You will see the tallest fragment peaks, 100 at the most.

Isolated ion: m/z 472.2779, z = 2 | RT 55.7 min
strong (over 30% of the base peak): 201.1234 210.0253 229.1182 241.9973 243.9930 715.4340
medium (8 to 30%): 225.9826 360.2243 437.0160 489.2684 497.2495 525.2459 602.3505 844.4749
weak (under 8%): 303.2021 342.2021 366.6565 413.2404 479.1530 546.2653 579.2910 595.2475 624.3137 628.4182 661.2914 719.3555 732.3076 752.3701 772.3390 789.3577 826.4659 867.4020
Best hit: VELIEGVGK - 99%
Modifications: none
Chemical formula: C42H74N10O14
Share of listed intensity explained: 42%
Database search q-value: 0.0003
Source protein: Complement C3 isoform X1 (LOC106564830, A0A1S3L7F1)
Location: 290-298
Measured neutral mass: 942.541 Da
Residues whose order the peaks leave open: V7-K9
Assigned peaks:
a2	201.1234
b2	229.1182
y3	303.2021
b3	342.2021
y4	360.2243
internal LIEG	413.2404
y5	489.2684
y6	602.3505
y7	715.4340
y8-H2O	826.4659
y8	844.4749

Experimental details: Taxonomy: Salmo salar. Atlantic salmon were fed a fishmeal control diet or diets with soybean meal and/or Candida utilis yeast to study distal intestine responses and plasma proteome changes. Plasma from four fish per diet (fishmeal, soybean meal, soybean meal plus 200 g/kg C. utilis, fishmeal plus 200 g/kg C. utilis) was sampled after 30 days of feeding and analysed by label-free proteomics. Experimental condition: material: blood plasma. Proteolysis: trypsin. Spectrometer: Q Exactive.